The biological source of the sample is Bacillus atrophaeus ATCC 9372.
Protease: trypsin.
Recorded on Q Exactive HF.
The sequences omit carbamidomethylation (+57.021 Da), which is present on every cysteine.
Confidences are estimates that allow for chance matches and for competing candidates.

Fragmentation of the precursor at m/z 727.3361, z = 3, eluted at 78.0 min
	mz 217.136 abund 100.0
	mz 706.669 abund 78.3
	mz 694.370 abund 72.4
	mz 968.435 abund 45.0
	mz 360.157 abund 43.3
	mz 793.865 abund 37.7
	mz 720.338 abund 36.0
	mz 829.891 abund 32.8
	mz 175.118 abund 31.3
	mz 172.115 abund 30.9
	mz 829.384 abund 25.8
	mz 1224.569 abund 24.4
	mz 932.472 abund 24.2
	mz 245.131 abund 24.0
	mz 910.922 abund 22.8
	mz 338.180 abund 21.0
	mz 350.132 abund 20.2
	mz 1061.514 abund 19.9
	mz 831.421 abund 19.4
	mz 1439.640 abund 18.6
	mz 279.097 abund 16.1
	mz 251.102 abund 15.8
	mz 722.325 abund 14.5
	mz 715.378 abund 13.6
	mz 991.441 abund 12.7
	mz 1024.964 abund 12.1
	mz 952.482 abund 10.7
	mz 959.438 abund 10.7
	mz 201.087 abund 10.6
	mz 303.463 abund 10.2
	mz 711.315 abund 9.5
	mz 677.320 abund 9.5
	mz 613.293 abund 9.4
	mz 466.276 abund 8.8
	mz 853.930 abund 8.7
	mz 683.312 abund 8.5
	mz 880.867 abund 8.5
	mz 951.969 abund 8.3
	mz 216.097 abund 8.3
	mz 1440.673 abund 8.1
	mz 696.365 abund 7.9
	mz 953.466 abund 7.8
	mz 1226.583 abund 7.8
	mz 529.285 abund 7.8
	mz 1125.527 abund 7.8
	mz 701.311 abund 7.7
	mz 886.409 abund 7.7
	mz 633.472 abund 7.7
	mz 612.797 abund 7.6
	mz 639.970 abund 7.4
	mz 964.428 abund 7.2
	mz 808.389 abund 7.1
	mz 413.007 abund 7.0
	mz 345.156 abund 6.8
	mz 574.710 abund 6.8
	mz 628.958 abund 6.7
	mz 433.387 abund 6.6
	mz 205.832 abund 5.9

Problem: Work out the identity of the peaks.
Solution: y(1)+ +R at 175.118, y(3)+ +YK at 466.276, y(5)+ +PM at 694.370, y(6)+ +H at 831.421, y(7)+ +T at 932.472, y(8)+ +E at 1061.514, y(9)+ +Y at 1224.569, y(9)++ at 612.797, y(11)++ +SQ at 720.338, y(12)++ +F at 793.865, y(13)++ +A at 829.384, y(14)++ +Y at 910.922, y(15)++ +D at 968.435, y(16)++ +L at 1024.964, b(2)+ +ML at 245.131, b(3)+ +D at 360.157, y(15)-H2O++ at 959.438, a(2)+ at 217.136, internal-SQ at 216.097, internal-DY-CO at 251.102, internal-DY at 279.097, internal-DYA at 350.132, y(13)++ isotope at 829.891

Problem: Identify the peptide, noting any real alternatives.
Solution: MLDYAFSQYETHPMYKR (0.99)

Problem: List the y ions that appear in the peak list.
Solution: y1, y3, y5, y6, y7, y8, y9, y11, y12, y13, y14, y15 and y16.